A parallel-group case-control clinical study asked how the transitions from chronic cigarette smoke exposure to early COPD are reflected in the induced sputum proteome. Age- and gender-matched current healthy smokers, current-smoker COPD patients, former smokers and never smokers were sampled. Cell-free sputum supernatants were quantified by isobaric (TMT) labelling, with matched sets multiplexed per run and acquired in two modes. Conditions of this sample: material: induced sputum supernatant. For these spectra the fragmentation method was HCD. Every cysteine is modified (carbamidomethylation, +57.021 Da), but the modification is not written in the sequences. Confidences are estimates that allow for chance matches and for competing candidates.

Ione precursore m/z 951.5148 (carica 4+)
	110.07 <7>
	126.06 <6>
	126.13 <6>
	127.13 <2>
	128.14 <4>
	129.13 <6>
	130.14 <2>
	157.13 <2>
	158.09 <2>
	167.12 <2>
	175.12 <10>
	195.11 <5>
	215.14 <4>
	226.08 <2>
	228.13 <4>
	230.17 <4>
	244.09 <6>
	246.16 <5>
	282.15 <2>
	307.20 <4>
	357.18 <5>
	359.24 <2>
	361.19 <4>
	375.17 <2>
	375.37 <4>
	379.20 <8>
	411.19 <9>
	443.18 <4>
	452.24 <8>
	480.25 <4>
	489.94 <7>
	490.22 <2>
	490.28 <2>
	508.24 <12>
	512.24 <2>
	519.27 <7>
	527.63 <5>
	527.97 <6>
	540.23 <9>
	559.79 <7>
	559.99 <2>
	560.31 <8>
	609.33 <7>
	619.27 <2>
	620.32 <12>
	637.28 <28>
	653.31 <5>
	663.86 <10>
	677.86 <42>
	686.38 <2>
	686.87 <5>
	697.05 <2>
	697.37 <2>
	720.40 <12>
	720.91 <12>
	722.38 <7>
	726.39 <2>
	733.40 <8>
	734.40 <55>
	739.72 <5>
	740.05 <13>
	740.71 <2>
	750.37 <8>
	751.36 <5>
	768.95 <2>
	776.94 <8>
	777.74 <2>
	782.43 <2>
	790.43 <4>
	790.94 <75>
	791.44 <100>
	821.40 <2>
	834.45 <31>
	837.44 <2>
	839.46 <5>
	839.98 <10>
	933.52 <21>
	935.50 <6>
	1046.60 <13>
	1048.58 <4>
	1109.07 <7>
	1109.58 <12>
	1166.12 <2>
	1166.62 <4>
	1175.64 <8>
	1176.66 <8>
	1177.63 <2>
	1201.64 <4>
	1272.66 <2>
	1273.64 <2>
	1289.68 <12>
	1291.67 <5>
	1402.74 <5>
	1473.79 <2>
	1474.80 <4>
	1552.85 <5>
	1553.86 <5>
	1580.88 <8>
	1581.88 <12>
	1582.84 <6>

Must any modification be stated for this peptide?
No.

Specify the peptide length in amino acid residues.
Residue count: 34.

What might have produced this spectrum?
TKSGNTFRPEVHLLPPPSEELALNELVTLTCLAR (99%)

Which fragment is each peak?
y1 175.12; y2 246.16; y3 359.24; y4 519.27; y5 620.32; y6 733.40; y7 834.45; y8 933.52; y9 1046.60; y10 1175.64; y11 1289.68; y13 1473.79; b10 2+ 559.79; b11 2+ 609.33; b12 2+ 677.86; b12 3+ 452.24; b13 2+ 734.40; b13 3+ 489.94; b14 1580.88; b14 2+ 790.94; b14 3+ 527.63; b15 2+ 839.46; b20 2+ 1109.07; b20 3+ 739.72; y1-NH3 158.09; y11-NH3 1272.66; b4-NH3 357.18; internal-PP-CO 167.12; internal-PP 195.11; internal-TL 215.14; internal-NE-H2O 226.08; internal-LN 228.13; internal-NE 244.09; internal-PPS 282.15; internal-LTC 375.17; internal-PPPS 379.20; internal-PPSE 411.19; internal-PSEE 443.18; internal-PPPSE 508.24; internal-PPPSEE 637.28; internal-PPSEEL 653.31; immonium H 110.07; b14 3+ isotope 527.97; b20 3+ isotope 740.05; b14 2+ isotope 791.44; b20 2+ isotope 1109.58; b14 isotope 1581.88